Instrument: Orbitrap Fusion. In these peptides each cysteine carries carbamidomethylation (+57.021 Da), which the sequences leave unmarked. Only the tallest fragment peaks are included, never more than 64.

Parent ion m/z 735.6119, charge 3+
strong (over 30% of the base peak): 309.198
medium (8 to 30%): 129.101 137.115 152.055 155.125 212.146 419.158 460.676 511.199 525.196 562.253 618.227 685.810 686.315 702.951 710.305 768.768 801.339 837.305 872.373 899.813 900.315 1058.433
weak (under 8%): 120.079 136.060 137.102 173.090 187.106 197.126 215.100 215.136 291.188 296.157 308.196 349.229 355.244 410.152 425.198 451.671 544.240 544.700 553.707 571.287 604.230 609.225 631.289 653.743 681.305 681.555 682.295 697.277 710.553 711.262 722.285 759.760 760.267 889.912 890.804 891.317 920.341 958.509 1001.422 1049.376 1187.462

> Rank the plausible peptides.
ER[+10.0083]EHCDT[+79.9663]EGEADDFDPGK[+8.0142] (prob. 0.99)

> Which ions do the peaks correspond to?
| m/z | ion |
|---|---|
| 155.125 | y1 |
| 212.146 | y2 |
| 309.198 | y3 |
| 571.287 | y5 |
| 686.315 | y6 |
| 801.339 | y7 |
| 872.373 | y8 |
| 1001.422 | y9 |
| 1058.433 | y10 |
| 1187.462 | y11 |
| 890.804 | y15++ |
| 296.157 | b2 |
| 425.198 | b3 |
| 562.253 | b4 |
| 722.285 | b5 |
| 837.305 | b6 |
| 419.158 | b6++ |
| 137.115 | y1-H2O |
| 291.188 | y3-H2O |
| 544.240 | b4-H2O |
| 410.152 | b6-H2O++ |
| 920.341 | b7-H3PO4 |
| 460.676 | b7-H3PO4++ |
| 1049.376 | b8-H3PO4 |
| 525.196 | b8-H3PO4++ |
| 553.707 | b9-H3PO4++ |
| 618.227 | b10-H3PO4++ |
| 653.743 | b11-H3PO4++ |
| 711.262 | b12-H3PO4++ |
| 768.768 | b13-H3PO4++ |
| 899.813 | b15-H3PO4++ |
| 702.951 | precursor-H3PO4+++ |
| 120.079 | Imm-F |
| 891.317 | y15++ iso1 |
| 900.315 | b15-H3PO4++ iso1 |

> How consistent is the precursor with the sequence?
The deviation from the calculated m/z of 735.6113 is +0.8 ppm.

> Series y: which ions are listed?
y1, y2, y3, y5, y6, y7, y8, y9, y10, y11 and y15.